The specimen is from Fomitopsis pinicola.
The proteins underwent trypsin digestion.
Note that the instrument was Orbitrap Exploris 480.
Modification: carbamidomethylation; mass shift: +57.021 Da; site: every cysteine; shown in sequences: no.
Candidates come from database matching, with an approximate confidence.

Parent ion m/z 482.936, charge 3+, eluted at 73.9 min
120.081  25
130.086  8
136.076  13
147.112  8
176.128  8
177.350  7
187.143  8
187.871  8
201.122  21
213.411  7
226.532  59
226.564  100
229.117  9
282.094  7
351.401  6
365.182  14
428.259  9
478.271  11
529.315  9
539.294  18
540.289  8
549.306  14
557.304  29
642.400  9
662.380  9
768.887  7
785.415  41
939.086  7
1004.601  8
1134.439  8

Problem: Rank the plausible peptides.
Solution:
1) ERGITIDIALW[Dioxidation]K [0.90]

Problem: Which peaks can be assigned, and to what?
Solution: y1-NH3 = 130.09, y1 = 147.11, y2 = 365.18, int RGIT = 428.26, y3 = 478.27, b5-H2O = 539.29, y4 = 549.31, b5 = 557.30, y5 = 662.38, b7 = 785.42

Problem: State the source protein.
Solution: Elongation factor 1-alpha (tef1, Q5EG88), residues 53 to 64; number of other genes with the same peptide: 2.